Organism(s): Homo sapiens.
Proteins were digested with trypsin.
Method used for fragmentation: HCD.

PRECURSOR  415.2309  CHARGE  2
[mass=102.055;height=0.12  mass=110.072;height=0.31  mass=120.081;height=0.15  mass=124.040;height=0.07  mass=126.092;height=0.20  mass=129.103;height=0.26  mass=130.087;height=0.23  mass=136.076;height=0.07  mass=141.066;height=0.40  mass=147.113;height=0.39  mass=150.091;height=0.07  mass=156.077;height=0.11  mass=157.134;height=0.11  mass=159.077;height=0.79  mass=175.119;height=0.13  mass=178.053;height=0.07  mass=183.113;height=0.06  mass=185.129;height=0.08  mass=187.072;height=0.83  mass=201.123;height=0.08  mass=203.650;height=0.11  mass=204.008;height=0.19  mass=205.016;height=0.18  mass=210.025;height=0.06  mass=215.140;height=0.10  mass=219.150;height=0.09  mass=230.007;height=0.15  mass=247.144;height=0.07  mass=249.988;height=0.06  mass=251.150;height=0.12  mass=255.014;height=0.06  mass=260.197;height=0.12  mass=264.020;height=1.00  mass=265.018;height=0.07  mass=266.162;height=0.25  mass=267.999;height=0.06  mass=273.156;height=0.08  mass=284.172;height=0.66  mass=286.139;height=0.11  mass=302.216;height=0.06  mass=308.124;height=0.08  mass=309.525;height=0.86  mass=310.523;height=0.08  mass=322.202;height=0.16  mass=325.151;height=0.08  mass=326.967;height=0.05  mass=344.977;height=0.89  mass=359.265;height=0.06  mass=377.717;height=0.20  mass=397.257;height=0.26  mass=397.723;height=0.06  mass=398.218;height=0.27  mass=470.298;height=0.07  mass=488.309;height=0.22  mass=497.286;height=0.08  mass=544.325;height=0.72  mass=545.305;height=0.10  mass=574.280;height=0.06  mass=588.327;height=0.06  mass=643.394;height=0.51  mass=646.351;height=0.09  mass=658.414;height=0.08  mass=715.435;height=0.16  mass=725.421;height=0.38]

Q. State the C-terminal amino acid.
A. Lysine, written K.

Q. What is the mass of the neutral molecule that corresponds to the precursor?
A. Applying (m/z − 1.00728) × 2 yields 828.447 Da.

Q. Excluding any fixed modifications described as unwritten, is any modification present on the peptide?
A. None.

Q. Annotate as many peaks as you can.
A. 110.072: Imm-H, 120.081: Imm-F, 129.103: y1-H2O, 130.087: y1-NH3, 147.113: y1, 260.197: y2, 286.139: b3, 397.257: y3, 544.325: y4

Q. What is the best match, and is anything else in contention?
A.
* TPSFHIK | 98%

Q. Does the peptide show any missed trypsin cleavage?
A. Zero missed sites.

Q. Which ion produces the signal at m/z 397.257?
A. Ion y3 is the peak at m/z 397.257: the last 3 residues (HIK), charge 1+.